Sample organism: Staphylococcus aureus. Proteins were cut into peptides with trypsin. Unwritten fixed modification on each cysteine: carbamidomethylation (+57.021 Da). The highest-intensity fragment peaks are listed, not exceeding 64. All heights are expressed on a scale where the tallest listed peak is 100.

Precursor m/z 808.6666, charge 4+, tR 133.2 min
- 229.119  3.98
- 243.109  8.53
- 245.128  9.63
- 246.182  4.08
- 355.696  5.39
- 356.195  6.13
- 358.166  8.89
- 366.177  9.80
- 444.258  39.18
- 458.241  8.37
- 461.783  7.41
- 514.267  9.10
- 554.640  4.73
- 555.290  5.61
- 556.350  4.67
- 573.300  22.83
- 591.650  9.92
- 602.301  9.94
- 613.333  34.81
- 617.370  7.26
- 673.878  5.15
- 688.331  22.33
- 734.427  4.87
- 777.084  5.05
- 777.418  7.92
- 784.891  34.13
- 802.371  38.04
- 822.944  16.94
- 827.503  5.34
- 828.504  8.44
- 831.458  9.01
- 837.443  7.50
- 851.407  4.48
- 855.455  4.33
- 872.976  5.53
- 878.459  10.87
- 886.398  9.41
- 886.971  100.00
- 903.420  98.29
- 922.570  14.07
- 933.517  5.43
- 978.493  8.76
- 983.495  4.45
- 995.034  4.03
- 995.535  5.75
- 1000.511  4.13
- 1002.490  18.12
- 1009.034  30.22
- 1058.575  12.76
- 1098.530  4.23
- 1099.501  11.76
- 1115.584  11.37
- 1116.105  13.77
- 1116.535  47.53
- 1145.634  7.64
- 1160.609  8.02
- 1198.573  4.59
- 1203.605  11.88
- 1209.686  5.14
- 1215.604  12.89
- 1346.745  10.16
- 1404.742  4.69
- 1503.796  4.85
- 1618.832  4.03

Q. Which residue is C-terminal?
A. Arginine (R).

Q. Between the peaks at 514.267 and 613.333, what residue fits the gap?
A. It works out to 99.066, which fits valine (V) (residue mass 99.068).

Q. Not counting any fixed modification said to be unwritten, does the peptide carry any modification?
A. No, none to report.

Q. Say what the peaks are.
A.
y4	444.258
y5 +E	573.300
y6 +D	688.331
y7 +N	802.371
y8 +T	903.420
y9 +V	1002.490
y10 +N	1116.535
y11 +V	1215.604
y15 2+	851.407
b5	514.267
b6 +V	613.333
b7 2+ +P	355.696
b12	1209.686
b13 +H	1346.745
b13 2+	673.878
b16 2+ +PSN	822.944
b17 2+ +Q	886.971
b17 3+	591.650
b19 2+ +PF	1009.034
b20 2+ +V	1058.575
b21 2+ +N	1115.584
b22 3+ +V	777.084
y5-H2O	555.290
y8-NH3	886.398
y10-H2O	1098.530
y10-NH3	1099.501
y11-NH3	1198.573
b17-NH3 2+	878.459
b19-NH3 2+	1000.511
NQ internal	243.109
PF internal	245.128
PFVN internal	458.241
b22 3+ 13C	777.418

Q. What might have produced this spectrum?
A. KNDGVVPVISSLHPSNQPFVNVTNDEPATR - confident

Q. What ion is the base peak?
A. m/z 886.971: b17 2+, the first 17 residues (KNDGVVPVISSLHPSNQ), charge 2+.

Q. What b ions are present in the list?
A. b5, b6, b7, b12, b13, b16, b17, b19, b20, b21 and b22.